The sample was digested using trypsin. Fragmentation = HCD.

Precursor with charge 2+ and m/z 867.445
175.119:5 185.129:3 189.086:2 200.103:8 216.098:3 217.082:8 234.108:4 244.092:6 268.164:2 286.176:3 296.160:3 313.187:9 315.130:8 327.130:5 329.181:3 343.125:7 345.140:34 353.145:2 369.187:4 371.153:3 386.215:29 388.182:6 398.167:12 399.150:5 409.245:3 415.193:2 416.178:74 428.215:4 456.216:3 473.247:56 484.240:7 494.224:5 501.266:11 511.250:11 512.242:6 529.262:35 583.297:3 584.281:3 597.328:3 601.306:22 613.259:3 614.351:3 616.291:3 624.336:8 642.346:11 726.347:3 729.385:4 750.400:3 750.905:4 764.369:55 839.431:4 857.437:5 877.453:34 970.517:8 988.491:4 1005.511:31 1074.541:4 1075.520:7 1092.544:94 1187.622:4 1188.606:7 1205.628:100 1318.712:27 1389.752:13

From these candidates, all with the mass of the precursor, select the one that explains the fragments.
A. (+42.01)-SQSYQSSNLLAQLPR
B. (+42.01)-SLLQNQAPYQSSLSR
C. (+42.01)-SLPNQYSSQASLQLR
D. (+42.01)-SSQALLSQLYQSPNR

Answer: D ((+42.01)-SSQALLSQLYQSPNR).

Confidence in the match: 99%
Fragment assignments: 1205.63: y10, 1092.54: y9, 416.18: b4, 473.25: y4, 764.37: y6, 529.26: b5, 345.14: b3, 877.45: y7, 1005.51: y8, 386.22: y3, 1318.71: y11, 601.31: y5, 1389.75: y12, 398.17: b4-18, 501.27: a5, 511.25: b5-18, 642.35: b6, 313.19: internal QAL, 217.08: b2, 624.34: b6-18, 200.10: internal QA, 970.52: b9, 1188.61: y10-17, 1075.52: y9-17, 388.18: a4, 399.15: b4-17, 857.44: b8, 175.12: y1, 327.13: b3-18, 729.39: b7, 988.49: y8-17, 1074.54: y9-18, 369.19: y3-17, 1187.62: y10-18, 839.43: b8-18, 750.91: y13-18^2 13C, 584.28: y5-17, 456.22: y4-17, 614.35: a6, 185.13: internal AL, 583.30: y5-18, 329.18: internal LSQ, 216.10: internal SQ, 750.40: y13-18^2, 189.09: a2